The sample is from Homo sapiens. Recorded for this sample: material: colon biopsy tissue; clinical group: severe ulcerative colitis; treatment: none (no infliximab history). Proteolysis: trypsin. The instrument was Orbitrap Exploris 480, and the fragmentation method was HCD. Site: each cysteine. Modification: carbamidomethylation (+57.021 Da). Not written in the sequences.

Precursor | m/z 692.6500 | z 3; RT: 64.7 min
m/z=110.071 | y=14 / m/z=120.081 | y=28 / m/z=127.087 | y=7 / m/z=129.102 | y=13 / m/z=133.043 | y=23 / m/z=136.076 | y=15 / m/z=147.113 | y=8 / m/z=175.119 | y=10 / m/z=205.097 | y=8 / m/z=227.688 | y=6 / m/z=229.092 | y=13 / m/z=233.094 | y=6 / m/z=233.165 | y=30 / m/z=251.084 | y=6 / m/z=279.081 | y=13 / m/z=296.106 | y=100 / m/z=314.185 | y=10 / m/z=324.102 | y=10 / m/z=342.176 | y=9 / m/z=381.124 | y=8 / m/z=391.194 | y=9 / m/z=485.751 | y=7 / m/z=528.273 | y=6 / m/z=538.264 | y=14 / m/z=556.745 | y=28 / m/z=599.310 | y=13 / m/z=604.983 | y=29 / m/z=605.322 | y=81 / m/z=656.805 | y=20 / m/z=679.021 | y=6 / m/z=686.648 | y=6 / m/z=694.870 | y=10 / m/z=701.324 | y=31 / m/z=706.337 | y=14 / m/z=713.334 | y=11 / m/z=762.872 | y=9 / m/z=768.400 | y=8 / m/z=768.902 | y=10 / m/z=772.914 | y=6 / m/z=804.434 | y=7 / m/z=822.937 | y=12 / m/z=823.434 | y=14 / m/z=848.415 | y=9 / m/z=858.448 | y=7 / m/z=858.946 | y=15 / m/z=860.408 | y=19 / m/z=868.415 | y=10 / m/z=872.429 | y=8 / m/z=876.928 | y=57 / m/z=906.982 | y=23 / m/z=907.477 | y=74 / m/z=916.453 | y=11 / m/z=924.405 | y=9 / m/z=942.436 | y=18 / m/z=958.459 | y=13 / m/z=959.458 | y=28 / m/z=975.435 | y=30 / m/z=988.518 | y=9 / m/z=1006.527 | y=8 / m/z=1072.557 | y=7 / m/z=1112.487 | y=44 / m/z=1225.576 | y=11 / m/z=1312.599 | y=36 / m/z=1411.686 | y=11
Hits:
1. CYGGNLVSIHDFNFNYR (0.99)
Elemental formula: C93H130N26O27S | Calculated monoisotopic mass: 2074.9319 Da | Precursor mass error: -1.8 ppm | Matched intensity: 49% | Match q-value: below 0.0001 | Protein match: Proteoglycan 3 (PRG3, Q9Y2Y8) | Residues whose order the peaks leave open: G4-N5, N13-Y16
Peak identities:
m/z=110.071 | y=14 | label=imm. H / m/z=120.081 | y=28 | label=imm. F / m/z=127.087 | y=7 | label=? / m/z=129.102 | y=13 | label=? / m/z=133.043 | y=23 | label=a(1)+ / m/z=136.076 | y=15 | label=imm. Y / m/z=147.113 | y=8 | label=? / m/z=175.119 | y=10 | label=y(1)+ / m/z=205.097 | y=8 | label=? / m/z=227.688 | y=6 | label=? / m/z=229.092 | y=13 | label=internal-GGN / m/z=233.094 | y=6 | label=? / m/z=233.165 | y=30 | label=? / m/z=251.084 | y=6 | label=? / m/z=279.081 | y=13 | label=? / m/z=296.106 | y=100 | label=a(2)+ / m/z=314.185 | y=10 | label=? / m/z=324.102 | y=10 | label=b(2)+ / m/z=342.176 | y=9 | label=internal-GGNL / m/z=381.124 | y=8 | label=b(3)+ / m/z=391.194 | y=9 | label=? / m/z=485.751 | y=7 | label=? / m/z=528.273 | y=6 | label=? / m/z=538.264 | y=14 | label=? / m/z=556.745 | y=28 | label=y(8)++ / m/z=599.310 | y=13 | label=? / m/z=604.983 | y=29 | label=? / m/z=605.322 | y=81 | label=? / m/z=656.805 | y=20 | label=y(10)++ / m/z=679.021 | y=6 | label=? / m/z=686.648 | y=6 | label=precursor-H2O+++ / m/z=694.870 | y=10 | label=? / m/z=701.324 | y=31 | label=? / m/z=706.337 | y=14 | label=y(11)++ / m/z=713.334 | y=11 | label=y(5)+ / m/z=762.872 | y=9 | label=y(12)++ / m/z=768.400 | y=8 | label=? / m/z=768.902 | y=10 | label=? / m/z=772.914 | y=6 | label=? / m/z=804.434 | y=7 | label=? / m/z=822.937 | y=12 | label=? / m/z=823.434 | y=14 | label=? / m/z=848.415 | y=9 | label=y(14)++ / m/z=858.448 | y=7 | label=? / m/z=858.946 | y=15 | label=? / m/z=860.408 | y=19 | label=y(6)+ / m/z=868.415 | y=10 | label=y(15)-NH3++ / m/z=872.429 | y=8 | label=? / m/z=876.928 | y=57 | label=y(15)++ / m/z=906.982 | y=23 | label=? / m/z=907.477 | y=74 | label=? / m/z=916.453 | y=11 | label=? / m/z=924.405 | y=9 | label=? / m/z=942.436 | y=18 | label=? / m/z=958.459 | y=13 | label=y(16)++ / m/z=959.458 | y=28 | label=? / m/z=975.435 | y=30 | label=y(7)+ / m/z=988.518 | y=9 | label=? / m/z=1006.527 | y=8 | label=? / m/z=1072.557 | y=7 | label=? / m/z=1112.487 | y=44 | label=y(8)+ / m/z=1225.576 | y=11 | label=y(9)+ / m/z=1312.599 | y=36 | label=y(10)+ / m/z=1411.686 | y=11 | label=y(11)+